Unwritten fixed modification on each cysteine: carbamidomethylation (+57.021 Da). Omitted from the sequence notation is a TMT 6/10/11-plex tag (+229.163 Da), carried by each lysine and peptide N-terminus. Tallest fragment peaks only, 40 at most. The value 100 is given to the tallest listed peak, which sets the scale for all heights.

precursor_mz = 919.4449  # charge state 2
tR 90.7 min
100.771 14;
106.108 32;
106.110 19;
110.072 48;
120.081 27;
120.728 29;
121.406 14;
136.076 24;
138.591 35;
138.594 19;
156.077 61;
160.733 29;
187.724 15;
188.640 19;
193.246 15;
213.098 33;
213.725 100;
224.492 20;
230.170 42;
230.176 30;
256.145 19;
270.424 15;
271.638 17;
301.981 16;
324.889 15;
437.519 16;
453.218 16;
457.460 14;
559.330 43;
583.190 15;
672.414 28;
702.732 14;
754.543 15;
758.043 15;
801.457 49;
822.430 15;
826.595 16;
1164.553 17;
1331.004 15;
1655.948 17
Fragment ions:
y1+: 156.077
b5+: 801.457
imm(H): 110.072
b3+: 559.330
cleaved tag: 230.170
y2+: 213.098
b4+: 672.414
imm(F): 120.081
imm(Y): 136.076
Best candidate: DTLIEFYAPWCGH (low, 50%)

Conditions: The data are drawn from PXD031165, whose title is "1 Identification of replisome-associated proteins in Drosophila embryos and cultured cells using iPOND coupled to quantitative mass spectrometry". This sample is of Drosophila melanogaster origin. iPOND (isolation of proteins on nascent DNA) coupled to TMT quantitative proteomics was used to identify replication fork-associated proteins in post-MZT Drosophila embryos and cultured S2 cells. EdU pulse-labelled samples were compared with thymidine chase controls across biological replicates multiplexed in one TMT experiment per system. Sample details: material: whole embryos; time: 3-5 h after egg laying (post-MZT); extract: iPOND streptavidin pull-down of EdU-labelled nascent chromatin; multiplexed conditions: EdU pulse and thymidine chase replicates. Proteins were subjected to digestion with trypsin. MS/MS fragmentation: HCD.